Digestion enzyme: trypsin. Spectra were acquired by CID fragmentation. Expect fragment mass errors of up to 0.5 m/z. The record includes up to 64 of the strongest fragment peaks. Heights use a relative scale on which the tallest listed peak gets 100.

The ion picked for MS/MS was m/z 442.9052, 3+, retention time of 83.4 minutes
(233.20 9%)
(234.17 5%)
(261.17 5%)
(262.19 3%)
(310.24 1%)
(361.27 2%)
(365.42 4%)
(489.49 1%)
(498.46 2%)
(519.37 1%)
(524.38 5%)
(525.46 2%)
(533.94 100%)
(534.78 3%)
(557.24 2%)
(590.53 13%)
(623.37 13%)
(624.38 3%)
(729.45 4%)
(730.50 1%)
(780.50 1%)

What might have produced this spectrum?
  FLAEHPLAC[+57.0215]LR (confidence 0.99)

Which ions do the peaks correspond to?
a2 233.20
b2 261.17
y6²⁺ 365.42
y8²⁺ 498.46
y9²⁺ 533.94
y10²⁺ 590.53
y6 729.45
y6 M+1 730.50

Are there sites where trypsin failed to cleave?
None were missed.

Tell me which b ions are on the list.
b2.

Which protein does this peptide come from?
Uncharacterized protein (AZI85_14825, A0A150WU57, Bdellovibrio bacteriovorus), residues 124 to 134; number of other genes with the same peptide: 1.

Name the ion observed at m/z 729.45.
Ion y6 is the peak at m/z 729.45: the last 6 residues (PLACLR), charge 1+.